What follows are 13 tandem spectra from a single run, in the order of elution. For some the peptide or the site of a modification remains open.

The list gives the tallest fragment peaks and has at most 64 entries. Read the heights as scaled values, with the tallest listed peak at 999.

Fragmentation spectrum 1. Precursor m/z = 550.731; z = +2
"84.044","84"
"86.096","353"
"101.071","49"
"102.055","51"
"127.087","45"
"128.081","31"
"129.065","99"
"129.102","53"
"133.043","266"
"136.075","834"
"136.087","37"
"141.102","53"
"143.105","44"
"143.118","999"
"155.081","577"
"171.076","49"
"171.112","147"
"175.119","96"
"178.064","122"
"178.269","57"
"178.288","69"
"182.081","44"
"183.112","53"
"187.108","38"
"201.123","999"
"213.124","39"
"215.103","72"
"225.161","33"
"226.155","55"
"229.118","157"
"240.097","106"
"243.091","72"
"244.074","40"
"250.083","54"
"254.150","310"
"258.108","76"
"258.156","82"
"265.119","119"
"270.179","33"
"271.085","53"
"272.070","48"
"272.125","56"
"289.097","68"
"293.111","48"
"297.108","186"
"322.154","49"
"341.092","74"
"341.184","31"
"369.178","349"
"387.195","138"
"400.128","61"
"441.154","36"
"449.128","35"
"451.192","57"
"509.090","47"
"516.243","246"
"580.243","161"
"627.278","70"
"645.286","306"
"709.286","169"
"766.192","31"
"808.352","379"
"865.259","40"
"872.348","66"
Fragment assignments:
ion	m/z
immonium E-H2O	84.04
immonium L/I	86.10
immonium E	102.06
immonium Y	136.08
y1	175.12
a2	201.12
b2	229.12
y2-CH4SO	258.16
y2	322.15
y3	451.19
y4-CH4SO	516.24
y4	580.24
y5-CH4SO	645.29
y5	709.29
y6-CH4SO	808.35
y6	872.35
Proposed peptide: DLYEEEM[Oxidation]R, high, 90%
Modifications: oxidation on M7
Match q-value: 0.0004
Protein: Vimentin (VIM, P08670)
Peptide ends: one end was not made by the enzyme
Order taken from the database: D1-L2

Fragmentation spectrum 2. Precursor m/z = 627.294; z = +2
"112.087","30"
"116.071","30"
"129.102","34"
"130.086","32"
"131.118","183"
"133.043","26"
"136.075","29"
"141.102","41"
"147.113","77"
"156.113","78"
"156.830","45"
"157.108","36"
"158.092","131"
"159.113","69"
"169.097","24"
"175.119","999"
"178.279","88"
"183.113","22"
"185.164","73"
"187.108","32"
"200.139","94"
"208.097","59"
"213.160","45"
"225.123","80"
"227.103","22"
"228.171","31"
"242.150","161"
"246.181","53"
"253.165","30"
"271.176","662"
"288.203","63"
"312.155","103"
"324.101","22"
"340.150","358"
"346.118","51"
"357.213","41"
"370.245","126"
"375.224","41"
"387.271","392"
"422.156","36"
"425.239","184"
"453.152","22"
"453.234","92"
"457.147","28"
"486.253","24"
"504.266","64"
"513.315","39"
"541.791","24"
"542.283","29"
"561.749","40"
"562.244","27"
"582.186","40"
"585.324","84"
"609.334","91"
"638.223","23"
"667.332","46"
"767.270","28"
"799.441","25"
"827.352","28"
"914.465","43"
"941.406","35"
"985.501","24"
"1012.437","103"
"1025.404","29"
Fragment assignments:
ion	m/z
y1-H2O	129.10
y1-NH3	130.09
immonium C(cam)	133.04
immonium Y	136.08
y1	147.11
b2-NH3	225.12
y2-H2O	228.17
b2	242.15
y2	246.18
y3-H2O	357.21
y3	375.22
y4-H2O	486.25
y4	504.27
y9-H2O++	561.75
y9-NH3++	562.24
y5	667.33
y6	827.35
y7	941.41
y8	1012.44
Proposed peptide: LQANC[Carbamidomethyl]YEEVK, very high, 99%
Modifications: carbamidomethylation on C5
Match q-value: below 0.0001
Protein: Cofilin-1 (CFL1, P23528)
Peptide ends: one end was not made by the enzyme
Order taken from the database: L1-Q2

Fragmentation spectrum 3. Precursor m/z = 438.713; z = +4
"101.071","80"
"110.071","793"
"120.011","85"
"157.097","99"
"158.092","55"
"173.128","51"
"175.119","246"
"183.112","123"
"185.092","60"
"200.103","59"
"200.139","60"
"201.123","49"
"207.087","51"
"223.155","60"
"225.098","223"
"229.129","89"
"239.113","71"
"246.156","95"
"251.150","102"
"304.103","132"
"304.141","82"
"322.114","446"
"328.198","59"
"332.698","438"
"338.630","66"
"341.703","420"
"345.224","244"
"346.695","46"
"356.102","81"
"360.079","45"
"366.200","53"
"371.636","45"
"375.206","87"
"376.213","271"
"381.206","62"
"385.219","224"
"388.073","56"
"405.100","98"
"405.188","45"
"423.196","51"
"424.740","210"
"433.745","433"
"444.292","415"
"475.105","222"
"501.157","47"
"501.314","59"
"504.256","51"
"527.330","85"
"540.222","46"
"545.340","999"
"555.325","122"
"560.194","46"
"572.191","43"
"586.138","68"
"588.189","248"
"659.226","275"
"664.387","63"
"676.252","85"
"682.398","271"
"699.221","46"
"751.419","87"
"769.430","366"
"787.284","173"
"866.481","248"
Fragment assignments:
ion	m/z
immonium Q	101.07
immonium H	110.07
int(PS-CO)	157.10
y1-NH3	158.09
int(TV-CO)	173.13
y1	175.12
int(TV-H2O)	183.11
int(PS)	185.09
int(AQ)	200.10
int(TV)	201.12
int(SH-H2O)	207.09
int(HL-CO)	223.16
int(SH)	225.10
y2-NH3	229.13
int(HT)	239.11
y2	246.16
int(HL)	251.15
y3-NH3	328.20
y6-H2O++	332.70
y6++	341.70
y3	345.22
int(C[Cysteinyl]H)	360.08
y7-H2O++	376.21
y7++	385.22
int(PSHT)	423.20
y8-H2O++	424.74
y8++	433.75
y4	444.29
b3	475.11
y5-H2O	527.33
y5	545.34
a4	560.19
b4	588.19
b5	659.23
y6-H2O	664.39
y6	682.40
y7-H2O	751.42
y7	769.43
b6	787.28
y8	866.48
Proposed peptide: DC[Cysteinyl]HLAQVPSHTVVAR, high, 85%
Modifications: cysteinylation on C2
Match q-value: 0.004
Protein: Serotransferrin (TF, P02787)
Order taken from the database: D1-H3

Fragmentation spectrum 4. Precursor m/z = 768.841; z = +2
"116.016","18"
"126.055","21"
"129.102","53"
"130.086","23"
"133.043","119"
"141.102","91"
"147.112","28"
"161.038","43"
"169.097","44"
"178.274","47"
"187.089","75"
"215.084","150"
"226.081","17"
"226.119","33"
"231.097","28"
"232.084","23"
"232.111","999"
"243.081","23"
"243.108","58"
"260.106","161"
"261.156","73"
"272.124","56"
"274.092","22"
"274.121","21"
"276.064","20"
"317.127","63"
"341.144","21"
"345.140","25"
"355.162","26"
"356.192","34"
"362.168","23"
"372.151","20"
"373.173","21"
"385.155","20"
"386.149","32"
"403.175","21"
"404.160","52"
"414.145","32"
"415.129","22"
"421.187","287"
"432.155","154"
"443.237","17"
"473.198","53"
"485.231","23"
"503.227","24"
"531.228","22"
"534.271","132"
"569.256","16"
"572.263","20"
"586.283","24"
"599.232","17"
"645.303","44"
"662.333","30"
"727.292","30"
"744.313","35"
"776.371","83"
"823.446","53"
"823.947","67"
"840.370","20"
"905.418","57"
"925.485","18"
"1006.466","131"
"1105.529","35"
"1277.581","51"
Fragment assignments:
ion	m/z
y1-H2O	129.10
y1-NH3	130.09
a1	133.04
y1	147.11
int(TE)	231.10
a2	232.11
int(NQ)	243.11
b2	260.11
y2	261.16
int(VGD)	272.12
int(IC[Carbamidomethyl])	274.12
b3	317.13
int(TEN)	345.14
int(NQI)	356.19
int(ENQ)	372.15
int(GDVT)	373.17
y3-H2O	403.18
y3-NH3	404.16
b4-H2O	414.15
y3	421.19
b4	432.16
int(TENQ)	473.20
a5	503.23
b5	531.23
y4	534.27
y5-NH3	645.30
y5	662.33
y6	776.37
y7	905.42
y8	1006.47
y9	1105.53
y11	1277.58
Proposed peptide: C[Carbamidomethyl]VGDVTENQIC[Carbamidomethyl]NK, very high, 99%
Modifications: carbamidomethylation on C1 and carbamidomethylation on C11
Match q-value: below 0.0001
Protein: Thrombospondin-1 (THBS1, P07996)
Peptide ends: one end was not made by the enzyme
Order taken from the database: C1-V2

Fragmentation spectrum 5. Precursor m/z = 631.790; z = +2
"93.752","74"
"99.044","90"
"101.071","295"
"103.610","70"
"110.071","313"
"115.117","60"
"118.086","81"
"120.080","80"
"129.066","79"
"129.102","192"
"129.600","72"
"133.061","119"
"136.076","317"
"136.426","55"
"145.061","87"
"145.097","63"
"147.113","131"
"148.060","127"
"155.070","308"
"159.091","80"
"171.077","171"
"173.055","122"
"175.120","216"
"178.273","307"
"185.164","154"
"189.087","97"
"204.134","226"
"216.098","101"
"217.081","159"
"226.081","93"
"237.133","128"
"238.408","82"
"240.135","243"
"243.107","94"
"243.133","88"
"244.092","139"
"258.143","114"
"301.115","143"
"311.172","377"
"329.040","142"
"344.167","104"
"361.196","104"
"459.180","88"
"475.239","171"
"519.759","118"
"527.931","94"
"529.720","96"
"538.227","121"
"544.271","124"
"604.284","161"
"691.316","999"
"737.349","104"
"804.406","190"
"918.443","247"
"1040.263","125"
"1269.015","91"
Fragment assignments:
ion	m/z
immonium Q	101.07
immonium W	159.09
y1	175.12
a2	189.09
b2	217.08
y2-NH3	344.17
y2	361.20
b4	459.18
y3	475.24
y4	604.28
y5	691.32
y6	804.41
y7	918.44
Proposed peptide: TDQNISENWR, very high, 99%
Modifications: none
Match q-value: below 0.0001
Protein: Low molecular weight phosphotyrosine protein phosphatase (ACP1, P24666)
Peptide ends: one end was not made by the enzyme
Order taken from the database: T1-D2

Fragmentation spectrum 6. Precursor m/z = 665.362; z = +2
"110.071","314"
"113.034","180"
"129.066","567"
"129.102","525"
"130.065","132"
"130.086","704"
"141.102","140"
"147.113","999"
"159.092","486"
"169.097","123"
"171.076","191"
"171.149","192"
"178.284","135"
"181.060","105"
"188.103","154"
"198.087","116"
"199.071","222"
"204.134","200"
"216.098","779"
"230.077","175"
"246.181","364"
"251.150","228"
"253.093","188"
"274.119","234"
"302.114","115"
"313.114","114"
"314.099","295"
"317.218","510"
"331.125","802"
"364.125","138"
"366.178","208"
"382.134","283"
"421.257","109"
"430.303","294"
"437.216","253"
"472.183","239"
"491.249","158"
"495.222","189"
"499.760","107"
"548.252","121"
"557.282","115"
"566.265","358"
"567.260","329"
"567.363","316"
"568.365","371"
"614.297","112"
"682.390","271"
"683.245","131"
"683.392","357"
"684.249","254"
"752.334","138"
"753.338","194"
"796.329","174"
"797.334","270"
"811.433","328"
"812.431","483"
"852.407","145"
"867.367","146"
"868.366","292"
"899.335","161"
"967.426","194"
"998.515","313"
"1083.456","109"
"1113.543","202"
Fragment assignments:
ion	m/z
y1-H2O	129.10
y1-NH3	130.09
y1	147.11
a2	171.15
y2	204.13
y3	317.22
y4	430.30
y11-H2O++	557.28
Proposed peptide: VVPATQC[Carbamidomethyl]GSLIGK, low, 55%

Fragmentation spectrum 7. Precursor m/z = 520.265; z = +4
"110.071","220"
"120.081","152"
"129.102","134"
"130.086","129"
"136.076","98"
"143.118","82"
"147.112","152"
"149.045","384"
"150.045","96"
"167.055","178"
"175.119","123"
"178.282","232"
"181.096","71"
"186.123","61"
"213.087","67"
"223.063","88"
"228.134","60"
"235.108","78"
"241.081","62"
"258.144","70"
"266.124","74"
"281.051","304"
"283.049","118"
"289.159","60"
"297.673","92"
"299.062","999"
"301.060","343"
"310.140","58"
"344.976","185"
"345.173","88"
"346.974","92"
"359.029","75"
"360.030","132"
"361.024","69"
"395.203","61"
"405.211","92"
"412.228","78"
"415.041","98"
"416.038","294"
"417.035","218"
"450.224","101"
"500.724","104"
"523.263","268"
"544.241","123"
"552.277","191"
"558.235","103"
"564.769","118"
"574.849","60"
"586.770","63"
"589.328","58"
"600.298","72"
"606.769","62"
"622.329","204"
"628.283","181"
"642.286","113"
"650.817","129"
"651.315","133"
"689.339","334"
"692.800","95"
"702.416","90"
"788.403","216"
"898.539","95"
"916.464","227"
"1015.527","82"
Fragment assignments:
ion	m/z
immonium H	110.07
immonium F	120.08
y1	175.12
b3	258.14
y5++	345.17
b4	395.20
y3	405.21
y7-NH3++	450.22
b5	523.26
y4	552.28
b6	622.33
y5	689.34
y6	788.40
y7	916.46
y8	1015.53
Proposed peptide: TGVHQVPTENVQVHFTER, very high, 99%
Modifications: none
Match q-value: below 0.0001
Protein: Calcyclin-binding protein (CACYBP, Q9HB71)
Peptide ends: one end was not made by the enzyme
Order taken from the database: T1-V3, P7-N10, T16-E17

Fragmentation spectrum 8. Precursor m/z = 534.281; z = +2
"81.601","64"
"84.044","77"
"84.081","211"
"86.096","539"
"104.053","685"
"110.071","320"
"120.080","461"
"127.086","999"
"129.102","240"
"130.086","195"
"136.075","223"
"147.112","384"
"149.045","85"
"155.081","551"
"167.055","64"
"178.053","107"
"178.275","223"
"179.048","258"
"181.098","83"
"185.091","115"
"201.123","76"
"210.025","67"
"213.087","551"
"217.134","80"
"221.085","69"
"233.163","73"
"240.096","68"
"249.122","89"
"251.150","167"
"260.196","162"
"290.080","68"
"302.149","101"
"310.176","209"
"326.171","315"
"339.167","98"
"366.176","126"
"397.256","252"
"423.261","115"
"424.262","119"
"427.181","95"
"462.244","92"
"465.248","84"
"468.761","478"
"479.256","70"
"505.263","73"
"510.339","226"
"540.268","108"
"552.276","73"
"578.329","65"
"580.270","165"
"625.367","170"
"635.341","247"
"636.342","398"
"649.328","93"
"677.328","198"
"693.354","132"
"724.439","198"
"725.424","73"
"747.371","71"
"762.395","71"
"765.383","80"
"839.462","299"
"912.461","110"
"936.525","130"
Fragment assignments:
ion	m/z
immonium K-NH3	84.08
immonium L/I	86.10
immonium M	104.05
immonium H	110.07
y1-H2O	129.10
y1-NH3	130.09
y1	147.11
y2	260.20
int(DLH)	366.18
y3	397.26
int(PDVD)	427.18
int(VDLH)	465.25
y8++	468.76
y4	510.34
int(PDVDL)	540.27
y5	625.37
int(PDVDLH)	677.33
y6	724.44
y7	839.46
y8	936.53
Proposed peptide: MPDVDLHLK, very high, 99%
Modifications: none
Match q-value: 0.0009
Protein: Neuroblast differentiation-associated protein AHNAK (AHNAK, Q09666)
Peptide ends: one end was not made by the enzyme
Order taken from the database: none

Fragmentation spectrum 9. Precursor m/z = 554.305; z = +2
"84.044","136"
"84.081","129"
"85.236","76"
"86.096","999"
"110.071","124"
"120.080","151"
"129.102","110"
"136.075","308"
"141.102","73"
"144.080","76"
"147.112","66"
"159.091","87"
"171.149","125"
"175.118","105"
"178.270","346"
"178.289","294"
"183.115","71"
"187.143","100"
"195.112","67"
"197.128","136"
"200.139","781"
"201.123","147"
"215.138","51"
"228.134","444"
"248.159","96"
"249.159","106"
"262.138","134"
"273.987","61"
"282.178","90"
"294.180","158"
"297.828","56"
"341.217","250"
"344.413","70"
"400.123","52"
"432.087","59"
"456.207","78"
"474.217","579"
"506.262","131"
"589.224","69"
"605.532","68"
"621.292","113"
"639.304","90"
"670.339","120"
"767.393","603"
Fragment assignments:
ion	m/z
immonium K-NH3	84.08
immonium L/I	86.10
y1-H2O	129.10
y1	147.11
int(PP)	195.11
int(PV)	197.13
a2	200.14
b2	228.13
y2	262.14
int(PPV)	294.18
b3	341.22
y4-H2O	456.21
y4	474.22
int(PPVPD)	506.26
y6	670.34
y7	767.39
Proposed peptide: NLIPPVPDDK, very high, 99%
Modifications: none
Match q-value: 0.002
Protein: Thrombospondin-1 (THBS1, P07996)
Peptide ends: one end was not made by the enzyme
Order taken from the database: N1-L2, P5-V6, P7-D8

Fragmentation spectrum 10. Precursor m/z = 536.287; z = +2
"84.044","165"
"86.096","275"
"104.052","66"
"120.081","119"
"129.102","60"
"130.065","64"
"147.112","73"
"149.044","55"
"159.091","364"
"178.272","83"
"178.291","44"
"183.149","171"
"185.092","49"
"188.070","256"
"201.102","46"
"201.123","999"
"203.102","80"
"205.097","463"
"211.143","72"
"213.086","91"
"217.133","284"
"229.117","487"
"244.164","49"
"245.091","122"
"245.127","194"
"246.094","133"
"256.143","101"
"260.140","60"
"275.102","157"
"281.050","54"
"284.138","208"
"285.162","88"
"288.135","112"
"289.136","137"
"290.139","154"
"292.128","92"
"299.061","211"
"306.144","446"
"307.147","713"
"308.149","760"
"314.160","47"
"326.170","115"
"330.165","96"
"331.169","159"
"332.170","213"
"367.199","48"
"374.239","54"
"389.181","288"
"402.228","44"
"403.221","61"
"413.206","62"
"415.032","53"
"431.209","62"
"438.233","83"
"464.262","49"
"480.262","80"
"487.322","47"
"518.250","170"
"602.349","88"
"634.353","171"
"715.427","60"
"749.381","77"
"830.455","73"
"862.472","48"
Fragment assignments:
ion	m/z
immonium L/I	86.10
y1-H2O	129.10
y1	147.11
y3	374.24
y8++	464.26
y4	487.32
y5	602.35
y6	715.43
y7	830.46
Proposed peptide: SGPDLDLNLK, high, 90%
Modifications: none
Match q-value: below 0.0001
Protein: Neuroblast differentiation-associated protein AHNAK (AHNAK, Q09666)
Peptide ends: one end was not made by the enzyme
Order taken from the database: S1-G2, N8-L9

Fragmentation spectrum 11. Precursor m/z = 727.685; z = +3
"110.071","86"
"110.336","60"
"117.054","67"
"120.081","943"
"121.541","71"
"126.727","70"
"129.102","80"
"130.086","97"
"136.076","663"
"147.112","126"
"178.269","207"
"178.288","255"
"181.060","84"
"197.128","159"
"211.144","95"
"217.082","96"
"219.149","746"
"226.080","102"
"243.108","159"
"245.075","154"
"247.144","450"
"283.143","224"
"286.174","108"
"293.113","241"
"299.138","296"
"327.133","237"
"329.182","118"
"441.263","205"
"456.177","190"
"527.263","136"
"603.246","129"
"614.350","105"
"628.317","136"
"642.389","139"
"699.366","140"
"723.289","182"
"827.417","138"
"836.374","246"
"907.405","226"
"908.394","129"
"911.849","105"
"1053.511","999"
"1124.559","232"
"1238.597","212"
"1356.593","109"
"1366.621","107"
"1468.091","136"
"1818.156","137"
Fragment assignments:
ion	m/z
immonium H	110.07
immonium F	120.08
y1-H2O	129.10
y1-NH3	130.09
immonium Y	136.08
y1	147.11
a2	219.15
int(QN)	243.11
b2	247.14
int(YE)	293.11
int(YY-CO)	299.14
int(YY)	327.13
int(YYE)	456.18
y9++	527.26
int(FYYE)	603.25
y5	628.32
y6	699.37
int(PEQAC[Carbamidomethyl]H)	723.29
y7	827.42
y9	1053.51
y10	1124.56
y11	1238.60
Proposed peptide: VFYYEIQNAPEQAC[Carbamidomethyl]HLAK, high, 90%
Modifications: carbamidomethylation on C14
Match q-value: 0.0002
Protein: 14-3-3 protein gamma (YWHAG, P61981)
Peptide ends: one end was not made by the enzyme
Order taken from the database: V1-F2, Y3-Q7, P10-E11, C14-A17

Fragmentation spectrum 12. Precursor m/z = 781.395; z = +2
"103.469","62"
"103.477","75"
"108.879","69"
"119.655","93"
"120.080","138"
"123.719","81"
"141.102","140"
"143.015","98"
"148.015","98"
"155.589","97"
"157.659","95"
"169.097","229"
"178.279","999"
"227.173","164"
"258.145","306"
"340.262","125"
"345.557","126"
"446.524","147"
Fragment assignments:
ion	m/z
immonium F	120.08
b2	227.17
y3	258.15
b3	340.26
Proposed peptide: LLLFSDGNSQGATPAA, low, 60%

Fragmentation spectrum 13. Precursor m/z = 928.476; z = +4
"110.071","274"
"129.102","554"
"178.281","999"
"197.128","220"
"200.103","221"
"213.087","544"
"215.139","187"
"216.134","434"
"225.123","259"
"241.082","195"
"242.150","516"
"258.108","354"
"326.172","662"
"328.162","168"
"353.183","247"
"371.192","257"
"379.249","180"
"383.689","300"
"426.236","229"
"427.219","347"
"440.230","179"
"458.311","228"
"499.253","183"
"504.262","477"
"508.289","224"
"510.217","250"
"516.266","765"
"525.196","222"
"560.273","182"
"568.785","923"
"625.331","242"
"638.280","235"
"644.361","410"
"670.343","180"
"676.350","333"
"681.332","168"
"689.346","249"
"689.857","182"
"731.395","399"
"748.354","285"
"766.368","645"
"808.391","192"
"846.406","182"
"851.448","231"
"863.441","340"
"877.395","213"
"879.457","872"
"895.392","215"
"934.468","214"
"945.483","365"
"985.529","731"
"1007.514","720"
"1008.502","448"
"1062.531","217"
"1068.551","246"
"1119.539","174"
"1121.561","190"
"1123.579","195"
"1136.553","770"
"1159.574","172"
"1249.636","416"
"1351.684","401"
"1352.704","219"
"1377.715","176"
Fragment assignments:
ion	m/z
immonium H	110.07
int(LT-H2O)	197.13
int(QA)	200.10
int(PD)	213.09
int(LT)	215.14
int(SK)	216.13
int(IQ)	242.15
int(QE)	258.11
int(PDL)	326.17
int(QAQ)	328.16
int(EIQ-H2O)	353.18
int(EIQ)	371.19
b3	379.25
b6++	383.69
int(PDLT)	427.22
b7++	440.23
int(QELQ)	499.25
b8++	504.26
b4	508.29
y5	516.27
int(HEEE)	525.20
b9-NH3++	560.27
b9++	568.79
b10++	625.33
y6	644.36
b11++	689.35
y7	731.40
b6-H2O	748.35
b6	766.37
b21+++	851.45
b7	879.46
y9	945.48
b8	1007.51
y28+++	1068.55
b9-NH3	1119.54
y20-NH3++	1123.58
b9	1136.55
y11	1159.57
b10	1249.64
y24++	1352.70
b11	1377.72
Proposed peptide: KLHEEEIQELQAQIQEQHVQIDVDVSKPDLTA, high, 90%
Modifications: none
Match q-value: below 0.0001
Protein: Vimentin (VIM, P08670)
Peptide ends: one end was not made by the enzyme
Order taken from the database: K1-H3, A12-I21, D22-V23, D24-V25, P28-A32

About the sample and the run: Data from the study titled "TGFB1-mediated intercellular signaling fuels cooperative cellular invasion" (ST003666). Taxonomy: Homo sapiens. Sample conditions: material: conditioned medium; strain: leader subpopulation. The sample was digested using trypsin. MS instrument: Thermo Orbitrap Fusion Lumos Tribrid | fragmentation: HCD.